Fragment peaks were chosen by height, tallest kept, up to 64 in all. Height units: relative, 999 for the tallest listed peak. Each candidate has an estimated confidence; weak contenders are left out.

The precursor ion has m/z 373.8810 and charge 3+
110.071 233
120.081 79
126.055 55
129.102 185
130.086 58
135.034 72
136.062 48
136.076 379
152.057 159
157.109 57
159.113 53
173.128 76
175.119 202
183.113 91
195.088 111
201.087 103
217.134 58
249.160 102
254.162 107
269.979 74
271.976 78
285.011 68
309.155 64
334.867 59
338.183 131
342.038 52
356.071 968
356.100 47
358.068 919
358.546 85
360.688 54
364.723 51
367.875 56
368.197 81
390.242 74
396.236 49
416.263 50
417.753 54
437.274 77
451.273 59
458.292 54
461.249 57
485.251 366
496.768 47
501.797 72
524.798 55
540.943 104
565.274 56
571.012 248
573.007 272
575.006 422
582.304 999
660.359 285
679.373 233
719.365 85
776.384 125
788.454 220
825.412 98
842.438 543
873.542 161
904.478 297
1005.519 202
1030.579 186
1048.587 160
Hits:
- RPYSRKLEA	probable
Molecular formula: C49H82N16O14
Bond coverage: 5 of 8
Species: Homo sapiens
Order taken from the database: R1-P2, Y3-R5
Fragment annotation: 254.162 (b2); 660.359 (b5); 788.454 (b6); 451.273 (b7 2+); 1030.579 (b8); 201.087 (y2-H2O); 367.875 (parent-H2O 3+); 136.076 (immonium Y)
Probable second peptide in the scan: NTKGHPFYR/3 at m/z 373.86, with 175.119 (y1); 338.183 (y2); 485.251 (y3); 582.304 (y4); 719.365 (y5); 776.384 (y6); 904.478 (y7)

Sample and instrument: The sample material stems from Homo sapiens. The sample: material: primary tumor tissue (colon); clinical group: colorectal adenocarcinoma; extract: HLA class I peptides (W6/32 immunoprecipitation). Enzyme: none (no digestion step). For these measurements the instrument was Orbitrap Ascend.